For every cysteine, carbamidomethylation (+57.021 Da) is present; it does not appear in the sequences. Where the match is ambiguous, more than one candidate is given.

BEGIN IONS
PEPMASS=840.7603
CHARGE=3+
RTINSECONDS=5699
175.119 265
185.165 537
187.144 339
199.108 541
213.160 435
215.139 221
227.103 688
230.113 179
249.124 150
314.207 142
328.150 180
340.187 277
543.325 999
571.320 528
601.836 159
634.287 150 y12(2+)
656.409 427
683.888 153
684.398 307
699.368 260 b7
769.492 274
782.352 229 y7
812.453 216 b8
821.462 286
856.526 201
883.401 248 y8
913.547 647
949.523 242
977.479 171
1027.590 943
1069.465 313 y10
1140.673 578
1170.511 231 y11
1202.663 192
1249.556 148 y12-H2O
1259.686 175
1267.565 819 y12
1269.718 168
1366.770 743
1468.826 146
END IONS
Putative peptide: VSNGDLIIITAGVPTGETGTTNMMK, 90%
Modifications: none | Precursor error: -0.8 ppm | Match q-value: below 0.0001 | Source protein: Pyruvate kinase (pyk, Q99TG5) | Protein positions: 444-468 | Taxon: Staphylococcus aureus | Measured neutral mass: 2519.259 Da | Order not shown by the fragments: V1-I7, I9-V13, G16-E17, G19-K25
Probable co-eluting peptide: VITPELNGSILPGITR [z=2] - y1 at 175.12, b2 at 213.16, b3 at 314.21, y5 at 543.33, y6 at 656.41, y7 at 769.49, y8 at 856.53, y9 at 913.55, y10 at 1027.59, y11 at 1140.67, y12 at 1269.72, y13 at 1366.77

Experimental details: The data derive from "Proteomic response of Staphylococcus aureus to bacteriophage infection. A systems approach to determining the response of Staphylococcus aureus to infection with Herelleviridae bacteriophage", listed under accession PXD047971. Taxonomy: Staphylococcus aureus. Recorded for this sample: strain: SA191REV (sequence type 239); material: cells; medium: LB. Proteins were subjected to digestion with trypsin. Instrument = Q Exactive HF.